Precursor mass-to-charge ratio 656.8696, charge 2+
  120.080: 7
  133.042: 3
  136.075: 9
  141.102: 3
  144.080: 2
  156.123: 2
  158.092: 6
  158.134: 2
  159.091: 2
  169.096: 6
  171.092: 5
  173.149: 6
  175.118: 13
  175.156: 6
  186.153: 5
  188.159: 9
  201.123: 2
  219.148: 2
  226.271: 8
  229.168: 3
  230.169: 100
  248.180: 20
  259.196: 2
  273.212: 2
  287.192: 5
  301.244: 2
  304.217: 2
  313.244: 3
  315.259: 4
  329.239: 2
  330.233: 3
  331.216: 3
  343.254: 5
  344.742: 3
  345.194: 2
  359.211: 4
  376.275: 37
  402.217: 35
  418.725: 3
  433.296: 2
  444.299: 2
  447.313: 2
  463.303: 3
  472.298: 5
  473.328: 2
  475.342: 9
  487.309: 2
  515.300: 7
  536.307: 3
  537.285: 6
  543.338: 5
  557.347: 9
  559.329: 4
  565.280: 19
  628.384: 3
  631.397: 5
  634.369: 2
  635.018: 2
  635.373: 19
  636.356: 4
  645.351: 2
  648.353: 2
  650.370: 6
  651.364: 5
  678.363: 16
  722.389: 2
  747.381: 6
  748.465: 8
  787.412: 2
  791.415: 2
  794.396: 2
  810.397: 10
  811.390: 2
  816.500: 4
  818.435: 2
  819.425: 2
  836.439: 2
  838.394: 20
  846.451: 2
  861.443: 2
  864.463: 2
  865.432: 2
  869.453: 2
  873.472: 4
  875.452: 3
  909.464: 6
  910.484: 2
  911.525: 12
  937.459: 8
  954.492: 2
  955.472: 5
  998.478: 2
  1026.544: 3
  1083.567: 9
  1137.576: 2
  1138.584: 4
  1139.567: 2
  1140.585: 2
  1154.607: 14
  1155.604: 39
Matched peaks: 376.275 (y1 +K(+229.16)), 475.342 (y2 +V), 635.373 (y3 +C(+57.02)), 748.465 (y4 +L), 911.525 (y5 +Y), 1026.544 (y6 +D), 287.192 (b1 +(+229.16)-G), 402.217 (b2 +D), 565.280 (b3 +Y), 678.363 (b4 +L), 838.394 (b5 +C(+57.02)), 937.459 (b6 +V), 259.196 (a1), 537.285 (a3), 650.370 (a4), 810.397 (a5), 909.464 (a6), 648.353 (prec-NH3++), 133.042 (imm C(cam)), 136.075 (imm Y), 230.169 (cleaved tag)
Hits:
1. (+229.16)-GDYLC(+57.02)VK(+229.16) | confident
PTMs: a TMT 6/10/11-plex tag on the N-terminus, carbamidomethylation on C5 and a TMT 6/10/11-plex tag on K7
Molecular formula: C53[13C]8H99N11[15N]2O16S
Monoisotopic mass: 1311.7263 Da
Organism: Homo sapiens
Stretches of unproven order: none

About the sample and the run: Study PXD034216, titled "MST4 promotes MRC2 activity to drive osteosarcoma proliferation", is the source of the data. The sample was obtained from Homo sapiens. Recorded for this sample: strain: SaOS-2; material: osteosarcoma cells; tmt mix: MST4 overexpression and empty vector control, three replicates each. Cleaved with trypsin. Peptides were fragmented with HCD and the spectra were recorded on Orbitrap Fusion.